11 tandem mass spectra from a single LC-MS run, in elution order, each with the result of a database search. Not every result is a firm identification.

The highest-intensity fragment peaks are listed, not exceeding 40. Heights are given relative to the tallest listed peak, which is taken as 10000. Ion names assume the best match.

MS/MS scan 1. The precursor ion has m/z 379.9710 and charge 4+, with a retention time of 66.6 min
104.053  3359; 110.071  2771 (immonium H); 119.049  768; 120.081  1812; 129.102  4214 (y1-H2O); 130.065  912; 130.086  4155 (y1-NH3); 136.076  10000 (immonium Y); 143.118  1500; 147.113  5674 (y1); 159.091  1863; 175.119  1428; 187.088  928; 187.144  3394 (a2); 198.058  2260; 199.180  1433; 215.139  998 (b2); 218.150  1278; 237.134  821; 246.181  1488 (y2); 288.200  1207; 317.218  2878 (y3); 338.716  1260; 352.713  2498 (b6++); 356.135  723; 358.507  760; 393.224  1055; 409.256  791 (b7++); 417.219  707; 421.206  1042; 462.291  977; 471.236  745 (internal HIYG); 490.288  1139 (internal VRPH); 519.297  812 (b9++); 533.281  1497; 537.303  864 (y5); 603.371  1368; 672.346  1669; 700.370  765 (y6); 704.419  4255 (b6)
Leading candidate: TLVRPHIYGYAVK [near certain, 99%]
Modifications: none
Precursor error: -0.8 ppm
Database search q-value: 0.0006
Specificity: one end was not made by the enzyme

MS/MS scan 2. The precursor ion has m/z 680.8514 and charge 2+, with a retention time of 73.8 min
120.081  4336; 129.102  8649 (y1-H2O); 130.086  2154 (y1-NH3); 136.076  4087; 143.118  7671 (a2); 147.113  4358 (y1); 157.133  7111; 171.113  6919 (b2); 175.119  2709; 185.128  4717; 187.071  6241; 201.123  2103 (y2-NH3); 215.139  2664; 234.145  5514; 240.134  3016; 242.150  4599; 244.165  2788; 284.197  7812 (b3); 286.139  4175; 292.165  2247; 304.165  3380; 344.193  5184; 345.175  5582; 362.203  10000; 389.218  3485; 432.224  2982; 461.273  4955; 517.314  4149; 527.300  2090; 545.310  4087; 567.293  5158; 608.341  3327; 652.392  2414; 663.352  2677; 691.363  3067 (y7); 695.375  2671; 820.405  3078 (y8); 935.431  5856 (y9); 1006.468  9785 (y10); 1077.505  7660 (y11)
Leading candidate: GILAADES(+27.99)TGSIAK [long shot, 35%]; else GILAADESTGS(+27.99)IAK [long shot, 35%]; else GILAADEST(+27.99)GSIAK [long shot, 20%]
These differ only in where the modification sits.

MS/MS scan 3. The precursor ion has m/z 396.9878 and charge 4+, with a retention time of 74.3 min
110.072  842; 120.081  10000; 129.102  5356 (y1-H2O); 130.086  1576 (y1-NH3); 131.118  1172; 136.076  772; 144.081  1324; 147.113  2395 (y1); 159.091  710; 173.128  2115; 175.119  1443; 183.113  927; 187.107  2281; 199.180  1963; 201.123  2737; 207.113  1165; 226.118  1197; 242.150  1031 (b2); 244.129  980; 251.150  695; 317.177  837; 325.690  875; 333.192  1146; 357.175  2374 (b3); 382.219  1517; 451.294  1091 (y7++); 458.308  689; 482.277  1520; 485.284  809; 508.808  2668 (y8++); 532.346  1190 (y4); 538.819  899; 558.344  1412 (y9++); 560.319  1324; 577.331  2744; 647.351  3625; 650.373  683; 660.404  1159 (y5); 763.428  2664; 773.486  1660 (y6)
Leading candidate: LQDLVDKLQTK(+57.02)VK [likely, 70%]

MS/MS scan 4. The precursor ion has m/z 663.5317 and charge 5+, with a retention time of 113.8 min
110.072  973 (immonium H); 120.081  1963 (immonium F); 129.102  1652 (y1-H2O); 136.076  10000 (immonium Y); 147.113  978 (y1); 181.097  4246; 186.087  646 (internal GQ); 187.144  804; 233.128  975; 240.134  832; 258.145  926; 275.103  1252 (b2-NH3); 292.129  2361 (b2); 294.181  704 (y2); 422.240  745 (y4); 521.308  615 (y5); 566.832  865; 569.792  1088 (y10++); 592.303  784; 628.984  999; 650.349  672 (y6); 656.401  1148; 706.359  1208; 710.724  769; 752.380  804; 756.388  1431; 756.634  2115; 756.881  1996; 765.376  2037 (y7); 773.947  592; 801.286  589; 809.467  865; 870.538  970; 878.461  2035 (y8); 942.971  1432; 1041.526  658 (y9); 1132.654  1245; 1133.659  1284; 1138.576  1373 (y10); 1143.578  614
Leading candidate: YQPEGGRDAISIFHYAK(+57.02)GQPYIDEVGAFK [long shot, 15%]; else YQPEGGRDAISIFH(+57.02)YAKGQPYIDEVGAFK [long shot, 10%]
These differ only in where the modification sits.

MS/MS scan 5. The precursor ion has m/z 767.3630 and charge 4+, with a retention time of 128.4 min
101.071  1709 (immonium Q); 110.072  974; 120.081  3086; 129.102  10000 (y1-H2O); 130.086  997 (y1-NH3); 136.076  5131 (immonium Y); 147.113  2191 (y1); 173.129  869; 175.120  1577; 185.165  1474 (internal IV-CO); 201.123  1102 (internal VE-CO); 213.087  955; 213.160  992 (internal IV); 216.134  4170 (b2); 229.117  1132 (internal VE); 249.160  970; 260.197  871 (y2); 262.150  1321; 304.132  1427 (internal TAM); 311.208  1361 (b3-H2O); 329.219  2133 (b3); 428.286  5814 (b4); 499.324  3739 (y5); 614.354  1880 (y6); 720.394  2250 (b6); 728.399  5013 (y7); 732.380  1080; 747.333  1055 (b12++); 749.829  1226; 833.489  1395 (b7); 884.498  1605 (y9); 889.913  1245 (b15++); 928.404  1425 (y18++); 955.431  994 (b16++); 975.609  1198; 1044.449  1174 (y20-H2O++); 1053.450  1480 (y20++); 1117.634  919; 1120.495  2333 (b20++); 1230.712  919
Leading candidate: SKIVEYLQSYDEITAMTGDGVNDAPALK plus a calcium ion in place of two protons (+37.947 Da), site not determined [very likely, 90%]

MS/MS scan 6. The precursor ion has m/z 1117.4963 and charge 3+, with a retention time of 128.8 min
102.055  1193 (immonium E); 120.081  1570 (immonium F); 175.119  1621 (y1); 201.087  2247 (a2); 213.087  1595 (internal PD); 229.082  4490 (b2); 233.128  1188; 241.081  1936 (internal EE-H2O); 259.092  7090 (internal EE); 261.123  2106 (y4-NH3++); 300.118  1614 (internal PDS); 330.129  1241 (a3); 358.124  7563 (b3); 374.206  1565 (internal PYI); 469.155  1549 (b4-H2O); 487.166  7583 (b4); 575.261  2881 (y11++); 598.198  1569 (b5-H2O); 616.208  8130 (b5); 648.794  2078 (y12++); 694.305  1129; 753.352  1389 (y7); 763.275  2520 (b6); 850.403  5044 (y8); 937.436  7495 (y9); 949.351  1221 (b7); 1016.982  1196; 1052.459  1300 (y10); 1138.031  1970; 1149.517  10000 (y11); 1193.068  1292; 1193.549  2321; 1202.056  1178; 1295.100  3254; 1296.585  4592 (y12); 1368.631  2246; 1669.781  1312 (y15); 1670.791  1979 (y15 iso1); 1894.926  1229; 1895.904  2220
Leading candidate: (+27.99)-EAEEEFWQNQHPQPYIFPDSPGGTSFER [very likely, 90%]
Modifications: formylation on the N-terminus
Precursor error: +2.5 ppm
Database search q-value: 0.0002

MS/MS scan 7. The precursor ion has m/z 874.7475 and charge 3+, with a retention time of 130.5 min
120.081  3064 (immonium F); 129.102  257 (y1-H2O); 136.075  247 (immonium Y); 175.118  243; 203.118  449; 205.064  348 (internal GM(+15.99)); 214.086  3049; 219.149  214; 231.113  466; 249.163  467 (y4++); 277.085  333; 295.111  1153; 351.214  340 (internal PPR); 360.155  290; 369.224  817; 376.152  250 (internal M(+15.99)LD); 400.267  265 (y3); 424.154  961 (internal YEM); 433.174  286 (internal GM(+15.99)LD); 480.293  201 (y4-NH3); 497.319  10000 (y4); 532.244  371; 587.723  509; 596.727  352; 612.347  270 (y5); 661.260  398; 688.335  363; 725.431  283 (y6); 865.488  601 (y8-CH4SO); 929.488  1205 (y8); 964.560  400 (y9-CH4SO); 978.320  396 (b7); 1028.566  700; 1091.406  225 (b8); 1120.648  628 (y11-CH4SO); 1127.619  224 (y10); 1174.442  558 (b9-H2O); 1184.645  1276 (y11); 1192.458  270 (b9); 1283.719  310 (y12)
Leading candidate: FM(+31.99)EYEMDLTFVGVVGM(+15.99)LDPPRK [toss-up, 50%]; else FMEYEM(+31.99)DLTFVGVVGM(+15.99)LDPPRK [toss-up, 40%]
These differ only in where the modification sits.

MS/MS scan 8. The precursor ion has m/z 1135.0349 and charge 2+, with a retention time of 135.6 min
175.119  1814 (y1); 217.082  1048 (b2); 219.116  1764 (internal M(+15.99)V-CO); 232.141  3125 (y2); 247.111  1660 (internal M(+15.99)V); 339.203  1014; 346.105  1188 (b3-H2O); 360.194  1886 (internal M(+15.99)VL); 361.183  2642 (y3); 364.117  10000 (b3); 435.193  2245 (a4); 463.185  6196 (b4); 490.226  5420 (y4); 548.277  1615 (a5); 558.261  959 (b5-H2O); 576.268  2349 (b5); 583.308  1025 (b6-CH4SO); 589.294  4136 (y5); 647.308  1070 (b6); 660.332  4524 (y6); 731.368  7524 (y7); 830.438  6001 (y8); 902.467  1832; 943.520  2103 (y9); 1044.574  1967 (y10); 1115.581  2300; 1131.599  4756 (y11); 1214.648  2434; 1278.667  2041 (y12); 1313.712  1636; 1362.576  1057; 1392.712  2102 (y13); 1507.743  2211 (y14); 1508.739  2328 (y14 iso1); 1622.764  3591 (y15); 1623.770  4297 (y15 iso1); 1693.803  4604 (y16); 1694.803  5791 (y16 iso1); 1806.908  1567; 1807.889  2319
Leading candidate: SEM(+15.99)VLADDNFSTIVAAVEEGR [near certain, 99%]
Modifications: oxidation on M3
Precursor error: -1.2 ppm
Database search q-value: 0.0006
Specificity: one end was not made by the enzyme

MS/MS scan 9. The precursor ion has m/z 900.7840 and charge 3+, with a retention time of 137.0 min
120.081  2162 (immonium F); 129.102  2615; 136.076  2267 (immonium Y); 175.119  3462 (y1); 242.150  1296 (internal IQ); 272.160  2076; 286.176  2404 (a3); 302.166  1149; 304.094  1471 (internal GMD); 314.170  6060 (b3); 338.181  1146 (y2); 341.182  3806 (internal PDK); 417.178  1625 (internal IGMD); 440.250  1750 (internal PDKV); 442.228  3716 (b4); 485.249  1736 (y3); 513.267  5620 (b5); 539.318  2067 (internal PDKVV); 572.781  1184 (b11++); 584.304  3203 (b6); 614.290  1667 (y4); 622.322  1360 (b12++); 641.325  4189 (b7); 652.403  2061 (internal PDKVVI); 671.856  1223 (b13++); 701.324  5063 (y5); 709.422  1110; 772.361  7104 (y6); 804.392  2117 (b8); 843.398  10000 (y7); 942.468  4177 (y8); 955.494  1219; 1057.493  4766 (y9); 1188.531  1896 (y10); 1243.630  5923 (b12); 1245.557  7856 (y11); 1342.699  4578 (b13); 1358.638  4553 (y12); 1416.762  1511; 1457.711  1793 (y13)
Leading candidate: (+27.99)-TAIQAAGYPDKVVIGMDVAASEFYR [very likely, 85%]
Modifications: formylation on the N-terminus
Precursor error: +1.4 ppm
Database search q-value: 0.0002

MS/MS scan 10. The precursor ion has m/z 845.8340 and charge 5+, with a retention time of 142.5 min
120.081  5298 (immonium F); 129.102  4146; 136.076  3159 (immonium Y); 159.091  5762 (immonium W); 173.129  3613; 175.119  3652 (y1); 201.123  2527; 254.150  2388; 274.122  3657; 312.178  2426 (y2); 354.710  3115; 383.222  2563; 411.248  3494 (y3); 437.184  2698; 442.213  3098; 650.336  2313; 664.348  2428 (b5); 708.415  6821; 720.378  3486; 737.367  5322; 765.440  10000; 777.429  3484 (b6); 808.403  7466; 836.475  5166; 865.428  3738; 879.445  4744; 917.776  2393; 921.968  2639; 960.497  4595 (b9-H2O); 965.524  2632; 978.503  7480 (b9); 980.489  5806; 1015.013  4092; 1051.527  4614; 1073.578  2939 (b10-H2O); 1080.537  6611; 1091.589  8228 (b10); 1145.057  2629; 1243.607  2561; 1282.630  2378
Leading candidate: KYSVWIGGSILASLSTFQQMWISKQEYDEAGPPIVHR as its M+3 isotope [long shot, 30%]; else KYSVWIGGSILASLSTFQQMWISKQ(+0.98)EYDEAGPPIVHR as its M+2 isotope [long shot, 10%]; else KYSVWIGGSILASLSTFQQ(+0.98)MWISKQEYDEAGPPIVHR as its M+2 isotope [long shot, 10%]; else KYSVWIGGSILASLSTFQ(+0.98)QMWISKQEYDEAGPPIVHR as its M+2 isotope [long shot, 10%]
The 1 Da shift has two readings: isotope or deamidation.

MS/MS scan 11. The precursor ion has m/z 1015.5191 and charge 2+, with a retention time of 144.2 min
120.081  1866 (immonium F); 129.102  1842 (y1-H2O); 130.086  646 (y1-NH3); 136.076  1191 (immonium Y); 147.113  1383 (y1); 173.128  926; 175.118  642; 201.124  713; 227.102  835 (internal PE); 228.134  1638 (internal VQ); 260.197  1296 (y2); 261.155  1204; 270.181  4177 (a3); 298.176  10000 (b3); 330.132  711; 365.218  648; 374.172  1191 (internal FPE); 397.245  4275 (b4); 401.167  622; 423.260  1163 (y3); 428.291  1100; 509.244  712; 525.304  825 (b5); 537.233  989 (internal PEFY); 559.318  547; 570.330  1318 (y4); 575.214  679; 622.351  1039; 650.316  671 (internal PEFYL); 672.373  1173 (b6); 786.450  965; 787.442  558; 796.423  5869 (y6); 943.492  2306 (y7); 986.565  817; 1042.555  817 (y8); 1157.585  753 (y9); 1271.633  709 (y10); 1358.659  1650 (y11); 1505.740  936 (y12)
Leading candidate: (+27.99)-IGVVQFSNDVFPEFYLK [very likely, 90%]
Modifications: formylation on the N-terminus
Precursor error: +2.0 ppm
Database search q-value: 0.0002

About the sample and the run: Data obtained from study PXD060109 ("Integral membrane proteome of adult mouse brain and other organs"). The sample analysed here came from Mus musculus. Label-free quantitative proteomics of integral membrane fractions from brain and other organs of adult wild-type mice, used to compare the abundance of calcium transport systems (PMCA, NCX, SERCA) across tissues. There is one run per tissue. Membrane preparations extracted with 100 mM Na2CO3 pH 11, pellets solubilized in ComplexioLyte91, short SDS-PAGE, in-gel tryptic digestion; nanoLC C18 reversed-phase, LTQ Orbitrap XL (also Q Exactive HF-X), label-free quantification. Digestion was done with trypsin.